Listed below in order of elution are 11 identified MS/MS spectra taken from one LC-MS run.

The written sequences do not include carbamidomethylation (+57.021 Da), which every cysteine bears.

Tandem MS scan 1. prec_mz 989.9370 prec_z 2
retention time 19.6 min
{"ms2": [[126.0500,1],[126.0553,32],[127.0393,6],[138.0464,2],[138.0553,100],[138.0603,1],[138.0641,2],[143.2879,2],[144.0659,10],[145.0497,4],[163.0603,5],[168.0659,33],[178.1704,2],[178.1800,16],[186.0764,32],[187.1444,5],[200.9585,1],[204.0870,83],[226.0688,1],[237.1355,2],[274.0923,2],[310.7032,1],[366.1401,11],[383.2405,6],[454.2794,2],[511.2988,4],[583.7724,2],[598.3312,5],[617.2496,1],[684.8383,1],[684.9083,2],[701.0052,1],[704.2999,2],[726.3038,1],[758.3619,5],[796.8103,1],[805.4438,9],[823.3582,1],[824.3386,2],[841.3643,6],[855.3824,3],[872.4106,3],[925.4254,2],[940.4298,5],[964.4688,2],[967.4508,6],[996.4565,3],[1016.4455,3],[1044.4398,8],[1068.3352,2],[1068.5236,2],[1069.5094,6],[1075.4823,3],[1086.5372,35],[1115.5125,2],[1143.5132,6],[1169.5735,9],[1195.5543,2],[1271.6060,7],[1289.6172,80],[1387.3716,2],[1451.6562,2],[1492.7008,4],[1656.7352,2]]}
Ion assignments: y3 +HVK at 383.2405, y4 +A at 454.2794, y5 +G at 511.2988, y6 +S at 598.3312, y7 +C at 758.3619, y8 +N at 872.4106, b7 at 704.2999, b8 +H at 841.3643, b9 +V at 940.4298, y8-NH3 at 855.3824, b8-H2O at 823.3582, b8-NH3 at 824.3386, a2 at 187.1444, HexNAc fragment at 138.0553, HexNAc fragment at 144.0659, HexNAc-2H2O at 168.0659, HexNAc-H2O at 186.0764, HexNAc at 204.0870, HexHexNAc at 366.1401, Y0 at 1086.5372, Y1 at 1289.6172, Y2 at 1492.7008, HV internal at 237.1355
Proposed peptide: TLN(+892.32)CSGAHVK
Estimated confidence: fairly confident
Alternative assignments: n/a
PTMs: an N-glycan of composition HexNAc2Hex3 on N3
Calculated monoisotopic mass: 1977.8460 Da
Matched intensity: 73%
Residues the ladder does not order: T1-L2

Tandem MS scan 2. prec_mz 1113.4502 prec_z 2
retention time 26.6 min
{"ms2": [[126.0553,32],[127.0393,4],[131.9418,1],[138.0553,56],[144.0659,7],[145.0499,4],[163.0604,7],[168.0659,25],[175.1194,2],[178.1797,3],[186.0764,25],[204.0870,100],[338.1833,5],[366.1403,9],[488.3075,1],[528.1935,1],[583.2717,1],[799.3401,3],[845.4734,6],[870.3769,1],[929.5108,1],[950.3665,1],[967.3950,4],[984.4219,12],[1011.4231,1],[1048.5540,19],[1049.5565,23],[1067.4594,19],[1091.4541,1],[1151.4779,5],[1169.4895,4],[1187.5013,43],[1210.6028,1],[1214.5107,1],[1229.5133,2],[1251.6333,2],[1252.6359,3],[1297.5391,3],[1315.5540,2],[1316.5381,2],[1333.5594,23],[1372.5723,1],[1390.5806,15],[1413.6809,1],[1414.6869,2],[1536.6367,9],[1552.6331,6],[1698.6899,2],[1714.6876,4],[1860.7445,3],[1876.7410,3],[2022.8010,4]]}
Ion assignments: y1 +R at 175.1194, y2 +Y at 338.1833, y6 at 799.3401, y7 +A at 870.3769, HexNAc fragment at 138.0553, HexNAc fragment at 144.0659, HexNAc-2H2O at 168.0659, HexNAc-H2O at 186.0764, HexNAc at 204.0870, HexHexNAc at 366.1403, Hex2HexNAc at 528.1935, Y0 at 984.4219, Y1 at 1187.5013, Y1+Fuc at 1333.5594, Y2 at 1390.5806, Y2+Fuc at 1536.6367, Y3 at 1552.6331, Y4 at 1714.6876, Y5 at 1876.7410
Proposed peptide: NASNMEYR plus an N-glycan near 1241 Da; its composition is open
Estimated confidence: fairly confident
Alternative assignments: n/a

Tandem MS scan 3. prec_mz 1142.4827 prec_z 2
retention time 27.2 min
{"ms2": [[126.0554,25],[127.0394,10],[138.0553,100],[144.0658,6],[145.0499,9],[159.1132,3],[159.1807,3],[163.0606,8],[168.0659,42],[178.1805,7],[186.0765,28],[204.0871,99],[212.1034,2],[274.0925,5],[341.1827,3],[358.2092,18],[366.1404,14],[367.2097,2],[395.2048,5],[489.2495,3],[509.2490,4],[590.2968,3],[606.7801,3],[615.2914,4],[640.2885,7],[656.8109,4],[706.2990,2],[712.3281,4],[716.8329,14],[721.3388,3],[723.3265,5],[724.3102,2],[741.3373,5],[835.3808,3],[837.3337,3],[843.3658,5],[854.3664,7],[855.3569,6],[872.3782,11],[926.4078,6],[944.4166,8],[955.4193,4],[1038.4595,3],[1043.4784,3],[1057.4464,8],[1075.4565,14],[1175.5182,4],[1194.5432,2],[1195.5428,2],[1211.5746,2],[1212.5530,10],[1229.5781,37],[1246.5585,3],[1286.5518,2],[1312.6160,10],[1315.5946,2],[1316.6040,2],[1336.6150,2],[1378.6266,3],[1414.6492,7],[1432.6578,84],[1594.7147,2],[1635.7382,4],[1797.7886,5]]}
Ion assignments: y3 +PNK at 358.2092, y4 +M at 489.2495, y5 +T at 590.2968, y6 +M at 721.3388, y7 +N at 835.3808, y9 +AH at 1043.4784, b4 at 395.2048, b5 +N at 509.2490, b6 +M at 640.2885, b7 +T at 741.3373, b8 +M at 872.3782, y3-NH3 at 341.1827, y8-NH3 at 955.4193, b7-H2O at 723.3265, b7-NH3 at 724.3102, b8-H2O at 854.3664, b8-NH3 at 855.3569, a2 at 159.1132, a4 at 367.2097, HexNAc fragment at 138.0553, HexNAc fragment at 144.0658, HexNAc-2H2O at 168.0659, HexNAc-H2O at 186.0765, HexNAc at 204.0871, HexHexNAc at 366.1404, Y0++ at 615.2914, Y1++ at 716.8329, Y0 at 1229.5781, Y1 at 1432.6578, Y2 at 1635.7382, Y3 at 1797.7886, PN internal at 212.1034
Proposed peptide: SVAHNMTMPNK carrying about 1054 Da of N-glycan of unsettled composition
Estimated confidence: fairly confident
Alternative assignments: n/a

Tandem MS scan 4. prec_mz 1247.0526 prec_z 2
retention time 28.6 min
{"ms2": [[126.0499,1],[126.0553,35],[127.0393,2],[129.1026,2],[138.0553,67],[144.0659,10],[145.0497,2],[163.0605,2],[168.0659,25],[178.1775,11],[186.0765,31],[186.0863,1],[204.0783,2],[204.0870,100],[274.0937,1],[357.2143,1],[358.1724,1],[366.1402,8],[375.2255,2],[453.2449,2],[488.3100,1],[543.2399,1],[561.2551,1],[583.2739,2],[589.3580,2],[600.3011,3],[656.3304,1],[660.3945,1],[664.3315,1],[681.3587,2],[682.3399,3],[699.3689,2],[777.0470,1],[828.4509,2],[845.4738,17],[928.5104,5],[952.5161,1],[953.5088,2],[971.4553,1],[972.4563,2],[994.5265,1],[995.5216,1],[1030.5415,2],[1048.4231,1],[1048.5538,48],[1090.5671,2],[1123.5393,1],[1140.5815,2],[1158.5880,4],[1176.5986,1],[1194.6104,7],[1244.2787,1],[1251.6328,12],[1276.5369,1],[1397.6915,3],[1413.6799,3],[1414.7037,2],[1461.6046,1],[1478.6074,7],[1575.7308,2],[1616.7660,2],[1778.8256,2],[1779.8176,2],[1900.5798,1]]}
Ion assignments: y3 +EVK at 375.2255, y4 +I at 488.3100, y5 +T at 589.3580, y6 +A at 660.3945, b2 +AN at 186.0863, b4 +AT at 358.1724, b6 +IE at 600.3011, b7 +V at 699.3689, y1-H2O at 129.1026, y3-H2O at 357.2143, b5-H2O at 453.2449, b6-NH3 at 583.2739, b7-H2O at 681.3587, b7-NH3 at 682.3399, HexNAc fragment at 138.0553, HexNAc fragment at 144.0659, HexNAc-2H2O at 168.0659, HexNAc-H2O at 186.0765, HexNAc at 204.0870, HexHexNAc at 366.1402, Y0 at 845.4738, Y1 at 1048.5538, Y1+Fuc at 1194.6104, Y2 at 1251.6328, Y2+Fuc at 1397.6915, Y3 at 1413.6799, Y4 at 1575.7308
Proposed peptide: AN(+1647.61)ATIEVK
Estimated confidence: fairly confident
Alternative assignments: n/a
PTMs: an N-glycan of composition HexNAc5Hex3Fuc1 on N2
Calculated monoisotopic mass: 2492.0787 Da
Matched intensity: 77%
Residues the ladder does not order: A1-N2

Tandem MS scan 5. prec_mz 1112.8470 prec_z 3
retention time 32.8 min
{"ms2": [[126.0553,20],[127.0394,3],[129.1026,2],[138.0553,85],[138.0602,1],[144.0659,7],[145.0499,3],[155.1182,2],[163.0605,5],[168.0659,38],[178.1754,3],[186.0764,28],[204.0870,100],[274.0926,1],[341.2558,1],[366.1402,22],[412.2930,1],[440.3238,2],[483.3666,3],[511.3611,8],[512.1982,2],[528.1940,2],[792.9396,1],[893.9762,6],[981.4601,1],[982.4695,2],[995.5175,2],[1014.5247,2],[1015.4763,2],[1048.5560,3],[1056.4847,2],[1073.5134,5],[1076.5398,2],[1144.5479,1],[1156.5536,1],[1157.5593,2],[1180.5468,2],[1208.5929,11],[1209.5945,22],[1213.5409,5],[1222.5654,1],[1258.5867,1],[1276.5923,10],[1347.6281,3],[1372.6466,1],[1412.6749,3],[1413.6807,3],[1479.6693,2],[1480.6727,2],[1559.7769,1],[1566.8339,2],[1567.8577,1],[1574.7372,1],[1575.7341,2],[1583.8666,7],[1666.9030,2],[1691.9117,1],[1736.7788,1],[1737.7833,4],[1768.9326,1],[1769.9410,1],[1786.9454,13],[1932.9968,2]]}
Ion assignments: y10 at 1073.5134, y11 +A at 1144.5479, b3 +KVL at 341.2558, b4 +V at 440.3238, b5 +A at 511.3611, y1-H2O at 129.1026, y10-NH3 at 1056.4847, a5 at 483.3666, HexNAc fragment at 138.0553, HexNAc fragment at 144.0659, HexNAc-2H2O at 168.0659, HexNAc-H2O at 186.0764, HexNAc at 204.0870, HexHexNAc at 366.1402, HexHexNAcFuc at 512.1982, Hex2HexNAc at 528.1940, Y1++ at 893.9762, Y2++ at 995.5175, Y3++ at 1076.5398, Y4++ at 1157.5593, Y0 at 1583.8666, Y1 at 1786.9454, Y1+Fuc at 1932.9968
Proposed peptide: KVLVAPPSEEANTTK plus an N-glycan near 1753 Da; its composition is open
Estimated confidence: fairly confident
Alternative assignments: n/a

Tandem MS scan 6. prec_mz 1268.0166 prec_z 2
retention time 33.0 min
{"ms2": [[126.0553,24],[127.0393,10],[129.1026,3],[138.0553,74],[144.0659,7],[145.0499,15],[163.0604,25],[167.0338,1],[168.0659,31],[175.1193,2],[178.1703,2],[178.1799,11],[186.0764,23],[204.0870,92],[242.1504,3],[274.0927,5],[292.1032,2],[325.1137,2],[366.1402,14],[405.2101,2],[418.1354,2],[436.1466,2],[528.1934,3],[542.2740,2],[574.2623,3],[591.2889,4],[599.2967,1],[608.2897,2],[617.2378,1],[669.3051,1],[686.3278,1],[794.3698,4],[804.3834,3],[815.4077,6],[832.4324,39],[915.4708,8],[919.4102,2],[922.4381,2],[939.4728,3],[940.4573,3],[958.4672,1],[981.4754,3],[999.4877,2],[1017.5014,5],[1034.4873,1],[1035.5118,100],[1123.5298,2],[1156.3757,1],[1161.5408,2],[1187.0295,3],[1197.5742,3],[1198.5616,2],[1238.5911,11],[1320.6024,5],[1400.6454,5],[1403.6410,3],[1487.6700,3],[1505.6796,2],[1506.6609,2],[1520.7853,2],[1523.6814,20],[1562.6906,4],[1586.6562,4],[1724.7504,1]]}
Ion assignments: y4 at 405.2101, y5 +W at 591.2889, b2 +LQ at 242.1504, b4 +WN at 542.2740, b5 +G at 599.2967, b6 +S at 686.3278, y1-H2O at 129.1026, y5-NH3 at 574.2623, b6-NH3 at 669.3051, HexNAc fragment at 138.0553, HexNAc fragment at 144.0659, HexNAc-2H2O at 168.0659, HexNAc-H2O at 186.0764, HexNAc at 204.0870, HexHexNAc at 366.1402, Hex2HexNAc at 528.1934, Y0 at 832.4324, Y1 at 1035.5118, Y2 at 1238.5911, Y3 at 1400.6454, Y4 at 1562.6906, Y5 at 1724.7504
Proposed peptide: LQWNGSK with an N-glycan of about 1703 Da, composition not settled
Estimated confidence: fairly confident
Alternative assignments: n/a

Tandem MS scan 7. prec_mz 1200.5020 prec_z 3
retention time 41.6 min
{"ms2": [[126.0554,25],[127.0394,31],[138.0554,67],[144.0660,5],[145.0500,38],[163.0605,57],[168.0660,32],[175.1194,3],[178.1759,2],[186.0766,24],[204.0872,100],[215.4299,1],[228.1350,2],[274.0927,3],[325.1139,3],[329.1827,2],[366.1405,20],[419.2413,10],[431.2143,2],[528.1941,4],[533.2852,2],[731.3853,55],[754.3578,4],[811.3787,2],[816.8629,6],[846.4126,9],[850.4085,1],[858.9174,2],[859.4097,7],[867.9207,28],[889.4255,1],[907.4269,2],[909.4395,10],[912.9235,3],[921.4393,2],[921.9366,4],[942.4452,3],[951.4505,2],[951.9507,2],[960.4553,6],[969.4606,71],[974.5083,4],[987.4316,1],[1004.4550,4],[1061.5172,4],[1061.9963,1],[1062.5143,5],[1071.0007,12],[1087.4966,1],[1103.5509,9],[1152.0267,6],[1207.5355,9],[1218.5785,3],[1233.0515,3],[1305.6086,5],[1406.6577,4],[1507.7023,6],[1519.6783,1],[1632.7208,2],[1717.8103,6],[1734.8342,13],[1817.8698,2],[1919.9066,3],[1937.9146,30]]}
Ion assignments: y1 +R at 175.1194, y3 +PF at 419.2413, y4 +N at 533.2852, y6 +PT at 731.3853, y7 +D at 846.4126, y8 +K at 974.5083, y9 +E at 1103.5509, y10 +D at 1218.5785, y11 +S at 1305.6086, y12 +T at 1406.6577, y13 +T at 1507.7023, y13++ at 754.3578, y14++ +N at 811.3787, b2 +IN at 228.1350, b3 +T at 329.1827, b8 at 889.4255, b9 +D at 1004.4550, b9-NH3 at 987.4316, HexNAc fragment at 138.0554, HexNAc fragment at 144.0660, HexNAc-2H2O at 168.0660, HexNAc-H2O at 186.0766, HexNAc at 204.0872, HexHexNAc at 366.1405, Hex2HexNAc at 528.1941, Y0++ at 867.9207, Y1++ at 969.4606, Y2++ at 1071.0007, Y3++ at 1152.0267, Y4++ at 1233.0515, Y0 at 1734.8342, Y1 at 1937.9146
Proposed peptide: INTTSDEKDPTNPFR plus an N-glycan near 1865 Da; its composition is open
Estimated confidence: fairly confident
Alternative assignments: n/a

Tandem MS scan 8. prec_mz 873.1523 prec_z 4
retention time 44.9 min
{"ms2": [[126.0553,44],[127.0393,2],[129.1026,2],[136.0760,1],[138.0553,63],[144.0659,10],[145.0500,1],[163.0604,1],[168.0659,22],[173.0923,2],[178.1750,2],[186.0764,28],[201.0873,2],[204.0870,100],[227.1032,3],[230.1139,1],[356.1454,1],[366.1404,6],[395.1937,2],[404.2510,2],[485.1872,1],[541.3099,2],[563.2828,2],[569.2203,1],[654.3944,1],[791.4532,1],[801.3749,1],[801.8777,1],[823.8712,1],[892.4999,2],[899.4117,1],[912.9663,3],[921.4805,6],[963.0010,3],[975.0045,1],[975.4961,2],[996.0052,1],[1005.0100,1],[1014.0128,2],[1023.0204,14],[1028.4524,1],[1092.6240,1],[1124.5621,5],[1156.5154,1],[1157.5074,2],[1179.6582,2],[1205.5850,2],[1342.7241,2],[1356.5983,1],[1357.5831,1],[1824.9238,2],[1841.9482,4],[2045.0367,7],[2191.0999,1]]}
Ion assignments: y4 at 404.2510, y5 +H at 541.3099, y6 +L at 654.3944, y7 +H at 791.4532, y8 +T at 892.4999, y10 +SI at 1092.6240, y11 +S at 1179.6582, y12 +Y at 1342.7241, y1-H2O at 129.1026, HexNAc fragment at 138.0553, HexNAc fragment at 144.0659, HexNAc-2H2O at 168.0659, HexNAc-H2O at 186.0764, HexNAc at 204.0870, HexHexNAc at 366.1404, Y0++ at 921.4805, Y1++ at 1023.0204, Y2++ at 1124.5621, Y3++ at 1205.5850, Y0 at 1841.9482, Y1 at 2045.0367, Y1+Fuc at 2191.0999, Y immonium at 136.0760
Proposed peptide: SVAQN(+1647.61)YSSITHLHSIGK
Estimated confidence: fairly confident
Alternative assignments: n/a
PTMs: an N-glycan of composition HexNAc5Hex3Fuc1 on N5
Calculated monoisotopic mass: 3488.5564 Da
Matched intensity: 76%
Residues the ladder does not order: S1-N5, S8-I9, S14-K17

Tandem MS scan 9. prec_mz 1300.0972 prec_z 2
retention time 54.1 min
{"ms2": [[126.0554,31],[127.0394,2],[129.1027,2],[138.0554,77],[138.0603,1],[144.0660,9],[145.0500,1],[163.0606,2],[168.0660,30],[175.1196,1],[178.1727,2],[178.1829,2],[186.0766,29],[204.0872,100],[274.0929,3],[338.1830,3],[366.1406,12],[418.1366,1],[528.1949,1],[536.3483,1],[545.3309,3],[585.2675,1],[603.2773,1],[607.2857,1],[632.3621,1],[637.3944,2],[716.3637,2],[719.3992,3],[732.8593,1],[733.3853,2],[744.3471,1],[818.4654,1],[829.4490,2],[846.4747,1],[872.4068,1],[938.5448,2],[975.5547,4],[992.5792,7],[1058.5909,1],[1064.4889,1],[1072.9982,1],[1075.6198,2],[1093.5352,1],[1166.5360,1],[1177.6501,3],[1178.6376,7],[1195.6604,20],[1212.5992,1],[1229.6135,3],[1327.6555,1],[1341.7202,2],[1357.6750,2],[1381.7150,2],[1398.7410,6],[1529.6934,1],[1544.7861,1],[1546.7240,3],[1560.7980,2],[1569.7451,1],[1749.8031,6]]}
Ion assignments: y4 at 536.3483, y5 +T at 637.3944, b6 at 733.3853, b7 +L at 846.4747, y1-H2O at 129.1027, b3-H2O at 338.1830, b5-NH3 at 603.2773, b6-NH3 at 716.3637, b7-NH3 at 829.4490, HexNAc fragment at 138.0554, HexNAc fragment at 144.0660, HexNAc-2H2O at 168.0660, HexNAc-H2O at 186.0766, HexNAc at 204.0872, HexHexNAc at 366.1406, Hex2HexNAc at 528.1949, Y0 at 992.5792, Y1 at 1195.6604, Y1+Fuc at 1341.7202, Y2 at 1398.7410, Y2+Fuc at 1544.7861, Y3 at 1560.7980
Proposed peptide: QNITYLLK with an N-glycan of about 1607 Da, composition not settled
Estimated confidence: fairly confident
Alternative assignments: n/a

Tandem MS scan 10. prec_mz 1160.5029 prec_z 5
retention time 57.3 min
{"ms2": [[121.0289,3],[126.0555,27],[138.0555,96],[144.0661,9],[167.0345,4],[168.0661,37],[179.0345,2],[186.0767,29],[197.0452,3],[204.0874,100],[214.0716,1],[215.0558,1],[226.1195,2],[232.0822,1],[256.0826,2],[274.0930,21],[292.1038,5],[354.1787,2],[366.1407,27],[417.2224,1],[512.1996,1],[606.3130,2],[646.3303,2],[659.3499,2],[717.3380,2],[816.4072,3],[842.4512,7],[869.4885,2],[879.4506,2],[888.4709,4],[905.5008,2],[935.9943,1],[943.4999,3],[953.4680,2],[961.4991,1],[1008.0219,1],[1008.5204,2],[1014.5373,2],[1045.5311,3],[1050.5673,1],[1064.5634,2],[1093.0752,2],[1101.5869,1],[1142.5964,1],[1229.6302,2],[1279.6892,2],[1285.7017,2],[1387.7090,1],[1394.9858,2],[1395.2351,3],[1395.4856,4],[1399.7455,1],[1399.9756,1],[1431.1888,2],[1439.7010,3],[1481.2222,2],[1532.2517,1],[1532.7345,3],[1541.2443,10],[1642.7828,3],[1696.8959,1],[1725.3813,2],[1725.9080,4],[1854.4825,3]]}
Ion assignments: y5 at 606.3130, y8 +NQI at 961.4991, b6 at 717.3380, b7 +V at 816.4072, b8 +H at 953.4680, HexNAc fragment at 138.0555, HexNAc fragment at 144.0661, HexNAc-2H2O at 168.0661, HexNAc-H2O at 186.0767, HexNAc at 204.0874, NeuAc-H2O at 274.0930, NeuAc at 292.1038, HexHexNAc at 366.1407, HexHexNAcFuc at 512.1996, Y0++ at 1439.7010, Y1++ at 1541.2443, Y2++ at 1642.7828
Proposed peptide: VFFGEHVHGATINFTMENQIHQHGK plus an N-glycan near 2920 Da; its composition is open
Estimated confidence: fairly confident
Alternative assignments: n/a

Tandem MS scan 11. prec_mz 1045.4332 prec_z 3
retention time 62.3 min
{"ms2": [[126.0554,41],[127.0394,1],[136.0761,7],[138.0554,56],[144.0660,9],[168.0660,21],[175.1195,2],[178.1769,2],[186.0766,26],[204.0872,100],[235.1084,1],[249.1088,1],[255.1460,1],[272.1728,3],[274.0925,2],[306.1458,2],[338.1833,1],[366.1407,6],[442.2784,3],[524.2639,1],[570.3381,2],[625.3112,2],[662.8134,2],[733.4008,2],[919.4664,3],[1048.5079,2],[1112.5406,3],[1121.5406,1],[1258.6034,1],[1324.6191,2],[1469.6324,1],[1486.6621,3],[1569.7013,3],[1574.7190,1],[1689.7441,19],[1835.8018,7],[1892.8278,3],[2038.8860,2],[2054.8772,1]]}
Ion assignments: y1 +R at 175.1195, y2 +Y at 338.1833, y3 +W at 524.2639, y4 +T at 625.3112, y9 at 1121.5406, HexNAc fragment at 138.0554, HexNAc fragment at 144.0660, HexNAc-2H2O at 168.0660, HexNAc-H2O at 186.0766, HexNAc at 204.0872, HexHexNAc at 366.1407, Y0 at 1486.6621, Y1 at 1689.7441, Y1+Fuc at 1835.8018, Y2 at 1892.8278, Y2+Fuc at 2038.8860, Y3 at 2054.8772, Y immonium at 136.0761
Proposed peptide: DSYPDGN(+1647.61)ITWYR
Estimated confidence: fairly confident
Alternative assignments: n/a
PTMs: an N-glycan of composition HexNAc5Hex3Fuc1 on N7
Calculated monoisotopic mass: 3133.2657 Da
Matched intensity: 77%
Residues the ladder does not order: D1-Y3, P4-I8

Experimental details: Recorded for this sample: organism: Mus musculus; material: brain; treatment: untreated; extract: MAX glycopeptide enrichment. Digestion of the proteins employed trypsin. Setup: Orbitrap Fusion Lumos, HCD.